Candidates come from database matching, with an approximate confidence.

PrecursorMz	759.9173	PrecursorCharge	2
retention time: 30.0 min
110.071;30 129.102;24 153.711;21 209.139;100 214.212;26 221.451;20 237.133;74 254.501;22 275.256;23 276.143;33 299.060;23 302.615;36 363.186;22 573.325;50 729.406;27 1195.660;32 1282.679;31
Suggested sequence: HVSPAGAAVGVPLSEK [high, 90%]
Mods: none
Chemical formula: C67H111N19O21
Theoretical neutral mass: 1517.8202 Da
Precursor error: -0.1 ppm
Explained intensity: 66%
Species: Aspergillus brasiliensis
Observed mass: 1517.820 Da
Stretches of unproven order: H1-V2, P4-V9, G10-V11, P12-L13, S14-K16
Identified fragments:
- imm H, 110.071
- y1-H2O, 129.102
- a2, 209.139
- b2, 237.133
- y3, 363.186
- y5, 573.325
- y7, 729.406
- y13, 1195.660
- y14, 1282.679

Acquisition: The analysed material came from Aspergillus brasiliensis CBS 101740. Sample conditions: strain: CBS 101740; material: conidia; treatment: untreated control; dose: 0 J/cm2. Proteins were subjected to digestion with trypsin. Mass spectrometer used: Q Exactive HF.